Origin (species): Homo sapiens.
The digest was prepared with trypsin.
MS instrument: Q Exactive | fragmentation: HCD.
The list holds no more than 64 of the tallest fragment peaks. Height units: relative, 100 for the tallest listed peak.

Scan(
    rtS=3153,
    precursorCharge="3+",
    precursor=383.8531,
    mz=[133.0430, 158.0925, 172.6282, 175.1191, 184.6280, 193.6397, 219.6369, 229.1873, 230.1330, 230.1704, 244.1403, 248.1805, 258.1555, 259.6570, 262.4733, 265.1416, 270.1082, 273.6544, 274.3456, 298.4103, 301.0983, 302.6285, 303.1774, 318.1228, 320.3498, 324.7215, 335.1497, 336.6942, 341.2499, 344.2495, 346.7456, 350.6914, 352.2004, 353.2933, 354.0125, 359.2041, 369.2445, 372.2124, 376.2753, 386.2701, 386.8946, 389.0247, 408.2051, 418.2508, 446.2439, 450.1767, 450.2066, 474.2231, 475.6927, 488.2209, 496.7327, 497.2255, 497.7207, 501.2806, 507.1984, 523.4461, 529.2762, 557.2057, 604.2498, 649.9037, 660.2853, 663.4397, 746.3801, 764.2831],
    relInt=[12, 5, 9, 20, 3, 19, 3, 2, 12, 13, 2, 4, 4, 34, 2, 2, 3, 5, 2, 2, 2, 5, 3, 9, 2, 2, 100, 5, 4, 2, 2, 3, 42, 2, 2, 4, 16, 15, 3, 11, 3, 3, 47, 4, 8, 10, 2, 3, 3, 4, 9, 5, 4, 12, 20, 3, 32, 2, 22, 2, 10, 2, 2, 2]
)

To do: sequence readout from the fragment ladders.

The neutral mass of the precursor (m/z 383.8531, 3+) is 1148.537 Da.

The y ladder begins at 19.018 (water plus a proton) and is read from the C-terminus:
y1 175.1191: +156.1013 = R
y2 335.1497: +160.0306 = C(+57.02)
y3 450.1767: +115.0270 = D
y4 507.1984: +57.0217 = G
y5 604.2498: +97.0514 = P
y6 764.2831: +160.0333 = C(+57.02)
Mass difference, last y ion to MH+: 385.26 = R with the terminal +229.16

This spectrum was matched to [TMT6plex]-RC[Carbamidomethyl]PGDC[Carbamidomethyl]R, which has a computed mass of 1148.538 Da.

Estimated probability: 99%
Matched peaks: y2 at 335.1497, b5^2 at 408.2051, b2-17 at 529.2762, y5 at 604.2498, y4 at 507.1984, y1 at 175.1191, b1^2 at 193.6397, intact tag at 230.1704, C(cam) immonium at 133.0430, b1 at 386.2701, y3 at 450.1767, y2-17 at 318.1228, b2^2 at 273.6544, y5^2 at 302.6285, y1-17 at 158.0925, b6^2 at 488.2209, int(PGD) at 270.1082, b4^2 at 350.6914, y6 at 764.2831, b2-17^2 at 265.1416